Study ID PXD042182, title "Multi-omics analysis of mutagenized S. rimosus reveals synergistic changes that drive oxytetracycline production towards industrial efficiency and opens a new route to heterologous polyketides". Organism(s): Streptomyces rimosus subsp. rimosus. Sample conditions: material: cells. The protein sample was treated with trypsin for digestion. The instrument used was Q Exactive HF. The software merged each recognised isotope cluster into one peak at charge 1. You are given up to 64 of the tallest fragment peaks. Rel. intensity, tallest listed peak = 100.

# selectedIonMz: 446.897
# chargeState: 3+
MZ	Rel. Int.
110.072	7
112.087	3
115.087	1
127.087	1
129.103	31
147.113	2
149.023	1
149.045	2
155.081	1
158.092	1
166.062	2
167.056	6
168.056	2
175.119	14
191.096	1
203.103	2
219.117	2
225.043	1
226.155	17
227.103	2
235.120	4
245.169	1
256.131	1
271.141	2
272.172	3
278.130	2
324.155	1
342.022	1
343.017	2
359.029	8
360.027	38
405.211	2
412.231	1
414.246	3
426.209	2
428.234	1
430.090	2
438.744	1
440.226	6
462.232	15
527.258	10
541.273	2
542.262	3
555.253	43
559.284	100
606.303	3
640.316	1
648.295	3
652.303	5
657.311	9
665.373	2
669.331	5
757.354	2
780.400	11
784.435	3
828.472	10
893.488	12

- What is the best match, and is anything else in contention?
  DGRPEPKPGTER
Posterior probability: 99%

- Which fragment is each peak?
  [(559.284, "y(5)"), (555.253, "b(5)"), (226.155, "int PK"), (462.232, "y(4)"), (175.119, "y(1)"), (780.400, "b(7)"), (527.258, "a(5)"), (440.226, "int GRPE"), (652.303, "b(6)"), (542.262, "y(5)-NH3"), (784.435, "y(7)"), (112.087, "Imm-R-NH3"), (278.130, "b(5)^2"), (405.211, "y(3)"), (271.141, "y(5)-H2O^2"), (227.103, "int PE"), (426.209, "b(4)"), (541.273, "y(5)-H2O"), (155.081, "int PG"), (127.087, "int PG-CO"), (324.155, "int PEP"), (256.131, "int PGT"), (158.092, "y(1)-NH3")]

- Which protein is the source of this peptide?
  Glutamate synthase (NADPH) small chain (gltB2, A0ABY3Z900), residues 376 to 387.

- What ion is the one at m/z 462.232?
  Assignment for m/z 462.232: y(4), i.e. the last 4 residues (GTER), charge 1+.

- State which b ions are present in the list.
  b4, b5, b6 and b7.

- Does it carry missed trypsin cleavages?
  The peptide contains none.